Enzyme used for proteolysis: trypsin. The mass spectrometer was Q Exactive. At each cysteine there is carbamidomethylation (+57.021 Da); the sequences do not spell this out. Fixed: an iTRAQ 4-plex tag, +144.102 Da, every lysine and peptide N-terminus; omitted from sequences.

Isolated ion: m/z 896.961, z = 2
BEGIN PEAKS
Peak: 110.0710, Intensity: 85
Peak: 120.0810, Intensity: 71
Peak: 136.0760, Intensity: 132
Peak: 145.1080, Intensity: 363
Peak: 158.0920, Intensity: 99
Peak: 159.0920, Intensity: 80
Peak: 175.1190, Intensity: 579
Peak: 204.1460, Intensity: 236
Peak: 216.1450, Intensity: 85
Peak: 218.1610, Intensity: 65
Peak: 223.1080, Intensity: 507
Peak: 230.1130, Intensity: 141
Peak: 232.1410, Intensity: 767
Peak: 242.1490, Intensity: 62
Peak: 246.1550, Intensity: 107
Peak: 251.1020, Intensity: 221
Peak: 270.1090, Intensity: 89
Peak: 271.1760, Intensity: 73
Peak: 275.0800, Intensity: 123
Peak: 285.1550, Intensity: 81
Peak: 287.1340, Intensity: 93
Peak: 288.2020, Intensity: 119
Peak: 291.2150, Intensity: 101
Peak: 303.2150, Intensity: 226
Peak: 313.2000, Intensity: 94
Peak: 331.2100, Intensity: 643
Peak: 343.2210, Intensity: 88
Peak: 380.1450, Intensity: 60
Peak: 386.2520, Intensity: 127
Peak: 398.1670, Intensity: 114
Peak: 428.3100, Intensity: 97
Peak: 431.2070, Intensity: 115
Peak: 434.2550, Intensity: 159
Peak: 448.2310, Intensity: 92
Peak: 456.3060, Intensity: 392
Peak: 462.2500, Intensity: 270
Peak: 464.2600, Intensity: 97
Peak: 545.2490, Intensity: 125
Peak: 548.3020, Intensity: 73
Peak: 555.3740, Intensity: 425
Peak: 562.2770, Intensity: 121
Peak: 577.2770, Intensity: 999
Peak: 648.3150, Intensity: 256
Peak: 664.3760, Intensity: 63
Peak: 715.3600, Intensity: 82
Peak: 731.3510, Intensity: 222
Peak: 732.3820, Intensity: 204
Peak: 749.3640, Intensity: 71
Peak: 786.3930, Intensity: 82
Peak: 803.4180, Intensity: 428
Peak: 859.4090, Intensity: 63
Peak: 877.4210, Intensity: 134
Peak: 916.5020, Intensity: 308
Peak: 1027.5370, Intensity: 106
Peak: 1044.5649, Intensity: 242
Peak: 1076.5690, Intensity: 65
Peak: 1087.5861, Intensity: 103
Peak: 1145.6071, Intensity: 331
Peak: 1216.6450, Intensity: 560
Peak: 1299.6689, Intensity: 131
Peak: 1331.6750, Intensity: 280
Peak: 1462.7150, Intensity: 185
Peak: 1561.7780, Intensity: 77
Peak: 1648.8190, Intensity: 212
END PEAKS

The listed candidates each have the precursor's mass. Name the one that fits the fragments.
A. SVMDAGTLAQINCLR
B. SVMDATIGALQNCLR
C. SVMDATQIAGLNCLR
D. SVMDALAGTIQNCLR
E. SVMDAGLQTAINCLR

SVMDATQIAGLNCLR (C).

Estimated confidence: high, 99%
Labelled peaks: 145.1080 (intact tag), 158.0920 (y1-NH3), 175.1190 (y1), 204.1460 (a1), 230.1130 (int(TQ)), 232.1410 (b1), 242.1490 (int(QI)), 271.1760 (y2-NH3), 275.0800 (int(NC)), 285.1550 (int(GLN)), 288.2020 (y2), 303.2150 (a2), 313.2000 (b2-H2O), 331.2100 (b2), 431.2070 (y3-NH3), 434.2550 (a3), 448.2310 (y3), 462.2500 (b3), 545.2490 (y4-NH3), 562.2770 (y4), 577.2770 (b4), 648.3150 (b5), 715.3600 (y6-NH3), 731.3510 (b6-H2O), 732.3820 (y6), 749.3640 (b6), 786.3930 (y7-NH3), 803.4180 (y7), 859.4090 (b7-H2O), 877.4210 (b7), 916.5020 (y8), 1027.5370 (y9-NH3), 1044.5649 (y9), 1145.6071 (y10), 1216.6450 (y11), 1331.6750 (y12), 1462.7150 (y13), 1561.7780 (y14)